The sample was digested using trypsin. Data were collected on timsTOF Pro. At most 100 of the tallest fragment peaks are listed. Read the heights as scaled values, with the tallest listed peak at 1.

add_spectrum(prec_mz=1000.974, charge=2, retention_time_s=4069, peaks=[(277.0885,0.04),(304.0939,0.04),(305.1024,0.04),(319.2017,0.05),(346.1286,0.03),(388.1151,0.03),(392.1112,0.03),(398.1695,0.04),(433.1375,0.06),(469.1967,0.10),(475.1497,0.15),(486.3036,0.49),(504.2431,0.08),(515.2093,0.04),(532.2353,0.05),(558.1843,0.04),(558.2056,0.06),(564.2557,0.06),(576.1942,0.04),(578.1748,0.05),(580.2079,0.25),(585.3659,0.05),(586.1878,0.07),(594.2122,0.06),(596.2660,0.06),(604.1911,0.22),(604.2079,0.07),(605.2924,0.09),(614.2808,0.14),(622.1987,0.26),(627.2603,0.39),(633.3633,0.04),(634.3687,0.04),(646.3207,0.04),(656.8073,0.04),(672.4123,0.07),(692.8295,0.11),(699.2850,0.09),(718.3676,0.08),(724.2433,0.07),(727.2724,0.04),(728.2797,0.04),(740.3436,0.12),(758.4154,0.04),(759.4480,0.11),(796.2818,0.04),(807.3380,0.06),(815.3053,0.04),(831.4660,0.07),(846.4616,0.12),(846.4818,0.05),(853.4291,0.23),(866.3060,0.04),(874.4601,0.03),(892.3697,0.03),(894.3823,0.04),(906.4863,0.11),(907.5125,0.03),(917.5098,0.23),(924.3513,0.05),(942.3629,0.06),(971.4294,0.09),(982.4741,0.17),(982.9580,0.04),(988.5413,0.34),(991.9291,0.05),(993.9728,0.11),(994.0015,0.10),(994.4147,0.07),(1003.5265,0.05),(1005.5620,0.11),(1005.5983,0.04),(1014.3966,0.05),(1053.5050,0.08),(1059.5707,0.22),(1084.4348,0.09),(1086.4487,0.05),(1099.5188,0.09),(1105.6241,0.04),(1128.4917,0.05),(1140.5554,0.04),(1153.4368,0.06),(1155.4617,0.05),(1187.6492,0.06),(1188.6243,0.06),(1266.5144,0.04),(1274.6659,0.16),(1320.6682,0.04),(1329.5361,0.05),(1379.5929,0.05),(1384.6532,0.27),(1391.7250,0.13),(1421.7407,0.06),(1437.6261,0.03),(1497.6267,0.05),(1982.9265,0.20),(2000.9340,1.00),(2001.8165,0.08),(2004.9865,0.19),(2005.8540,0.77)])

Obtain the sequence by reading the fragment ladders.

In neutral form, the 2+ precursor at m/z 1000.974 has a mass of 1999.933 Da.

We read the y series from the C-terminus, starting from water plus a proton (19.018):
y ion 486.3036: +467.2858 = unidentified residues
y ion 585.3659: +99.0623 = V
y ion 672.4123: +87.0464 = S
y ion 759.4480: +87.0357 = S
y ion 846.4616: +87.0136 = S
y ion 917.5098: +71.0482 = A
y ion 988.5413: +71.0315 = A
y ion 1059.5707: +71.0294 = A
y ion 1187.6492: +128.0785 = Q
y ion 1274.6659: +87.0167 = S
y ion 1421.7407: +147.0748 = F
From the final y ion to the full peptide (MH+): 579.20 = unidentified residues

b series, N-terminal residue first, counted from a proton (1.007):
b2 304.0939: +303.0866 = a gap consistent with C(+71.04) + E
b3 433.1375: +129.0436 = E
b4 580.2079: +147.0704 = F
b5 727.2724: +147.0645 = F
b7 942.3629: +215.0905 = a gap consistent with N + T, or Q + S
b9 1084.4348: +142.0719 = possibly A + A
b10 1155.4617: +71.0269 = A
b12 1329.5361: +174.0744 = possibly S + S

Result: (303.0866 Da)EFFSQAAASSSV(467.2858 Da), incomplete where a mass is shown.

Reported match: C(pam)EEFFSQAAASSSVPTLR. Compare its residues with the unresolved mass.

- C(pam)E: calculated 303.089, observed 303.0866
- PTLR: calculated 467.286, observed 467.2858
Its calculated mass is 1999.931 Da, and the precursor gives 1999.933.

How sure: secure
What each peak is: 304.0939 = b2, 433.1375 = b3, 486.3036 = y4, 580.2079 = b4, 585.3659 = y5, 672.4123 = y6, 727.2724 = b5, 759.4480 = y7, 796.2818 = b6-H2O, 846.4616 = y8, 917.5098 = y9, 924.3513 = b7-H2O, 942.3629 = b7, 988.5413 = y10, 1059.5707 = y11, 1084.4348 = b9, 1155.4617 = b10, 1187.6492 = y12, 1274.6659 = y13, 1329.5361 = b12, 1421.7407 = y14, 1497.6267 = b14-H2O, 2000.9340 = parent